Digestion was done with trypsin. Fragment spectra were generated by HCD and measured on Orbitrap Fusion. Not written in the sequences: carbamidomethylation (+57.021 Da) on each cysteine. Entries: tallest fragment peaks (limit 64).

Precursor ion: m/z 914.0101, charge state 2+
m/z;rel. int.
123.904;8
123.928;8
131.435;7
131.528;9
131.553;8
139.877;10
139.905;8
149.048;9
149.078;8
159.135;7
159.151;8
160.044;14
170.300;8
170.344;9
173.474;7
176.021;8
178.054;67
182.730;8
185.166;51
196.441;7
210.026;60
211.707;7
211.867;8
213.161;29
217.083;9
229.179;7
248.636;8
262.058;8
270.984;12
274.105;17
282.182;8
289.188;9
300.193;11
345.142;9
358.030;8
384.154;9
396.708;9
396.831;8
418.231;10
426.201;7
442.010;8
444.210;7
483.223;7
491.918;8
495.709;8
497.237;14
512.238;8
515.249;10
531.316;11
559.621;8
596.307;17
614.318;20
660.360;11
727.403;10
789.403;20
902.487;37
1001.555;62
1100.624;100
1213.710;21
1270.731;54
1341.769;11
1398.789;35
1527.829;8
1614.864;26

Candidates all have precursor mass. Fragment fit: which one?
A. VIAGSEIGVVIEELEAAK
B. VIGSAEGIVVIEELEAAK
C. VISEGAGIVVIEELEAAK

Candidate C: VISEGAGIVVIEELEAAK. Totals of matched b and y ions: 12 for A, 14 for B and 18 for C.

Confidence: confident, 99%
Explained peaks: 185.17 a2; 213.16 b2; 217.08 SE internal; 274.11 SEG internal; 282.18 b3-H2O; 289.19 y3; 300.19 b3; 345.14 SEGA internal; 418.23 y4; 531.32 y5; 596.31 b7-H2O; 614.32 b7; 660.36 y6; 727.40 b8; 789.40 y7; 902.49 y8; 1001.56 y9; 1100.62 y10; 1213.71 y11; 1270.73 y12; 1341.77 y13; 1398.79 y14; 1527.83 y15; 1614.86 y16